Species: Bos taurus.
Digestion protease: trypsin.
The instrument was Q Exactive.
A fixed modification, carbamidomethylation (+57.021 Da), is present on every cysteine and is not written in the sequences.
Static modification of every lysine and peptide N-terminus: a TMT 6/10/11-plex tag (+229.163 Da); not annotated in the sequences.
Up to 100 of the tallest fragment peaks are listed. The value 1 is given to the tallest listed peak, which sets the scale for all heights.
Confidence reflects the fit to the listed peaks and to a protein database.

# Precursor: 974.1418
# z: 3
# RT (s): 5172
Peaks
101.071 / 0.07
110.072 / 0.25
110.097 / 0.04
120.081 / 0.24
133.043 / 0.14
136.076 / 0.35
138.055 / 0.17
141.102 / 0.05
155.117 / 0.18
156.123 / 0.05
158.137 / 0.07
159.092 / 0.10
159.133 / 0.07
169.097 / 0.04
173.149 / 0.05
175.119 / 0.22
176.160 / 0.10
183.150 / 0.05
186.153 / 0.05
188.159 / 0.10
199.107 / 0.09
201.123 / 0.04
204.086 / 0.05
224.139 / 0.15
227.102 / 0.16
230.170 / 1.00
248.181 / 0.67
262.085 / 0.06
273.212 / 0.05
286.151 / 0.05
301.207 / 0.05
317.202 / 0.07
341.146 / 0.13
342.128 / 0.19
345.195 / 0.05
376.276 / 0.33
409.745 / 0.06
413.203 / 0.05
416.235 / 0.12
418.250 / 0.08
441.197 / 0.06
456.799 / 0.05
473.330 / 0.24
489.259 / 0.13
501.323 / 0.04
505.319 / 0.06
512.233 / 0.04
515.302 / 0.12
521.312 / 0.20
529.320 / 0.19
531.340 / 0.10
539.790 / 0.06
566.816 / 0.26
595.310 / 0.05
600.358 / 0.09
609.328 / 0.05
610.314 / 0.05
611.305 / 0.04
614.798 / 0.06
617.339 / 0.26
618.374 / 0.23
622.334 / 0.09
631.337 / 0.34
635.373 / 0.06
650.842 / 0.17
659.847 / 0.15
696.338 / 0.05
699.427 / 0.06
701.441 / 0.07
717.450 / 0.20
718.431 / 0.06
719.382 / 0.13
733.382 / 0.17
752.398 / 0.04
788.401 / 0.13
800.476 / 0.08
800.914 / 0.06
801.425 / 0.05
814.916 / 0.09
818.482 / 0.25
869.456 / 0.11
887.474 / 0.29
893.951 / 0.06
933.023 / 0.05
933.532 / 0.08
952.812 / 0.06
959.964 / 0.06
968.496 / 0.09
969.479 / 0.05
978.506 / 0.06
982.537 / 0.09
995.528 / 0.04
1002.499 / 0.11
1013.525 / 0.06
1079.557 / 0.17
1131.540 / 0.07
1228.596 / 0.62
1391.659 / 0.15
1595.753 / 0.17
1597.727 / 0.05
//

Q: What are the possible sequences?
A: STLSVTCM(ox)VTGFYPEDVAVEWQR (99%)

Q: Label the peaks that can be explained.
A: 101.071 Q immonium, 120.081 F immonium, 133.043 C(cam) immonium, 136.076 Y immonium, 159.092 W immonium, 175.119 y1, 230.170 cleaved tag, 286.151 y2-NH3, 317.202 b1, 342.128 internal PED, 418.250 b2, 441.197 internal PEDV, 489.259 y3, 512.233 internal PEDVA, 531.340 b3, 600.358 b4-H2O, 611.305 internal PEDVAV, 614.798 y10++, 618.374 b4, 696.338 y11++, 699.427 b5-H2O, 788.401 y6, 800.476 b6-H2O, 818.482 b6, 869.456 y7-H2O, 887.474 y7, 952.812 precursor-CH4SO+++, 978.506 b7, 1002.499 y8, 1131.540 y9, 1228.596 y10, 1391.659 y11, 1595.753 y13

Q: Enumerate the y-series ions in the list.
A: y1, y3, y6, y7, y8, y9, y10, y11 and y13.

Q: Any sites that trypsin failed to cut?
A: None.

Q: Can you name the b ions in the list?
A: b1, b2, b3, b4, b6 and b7.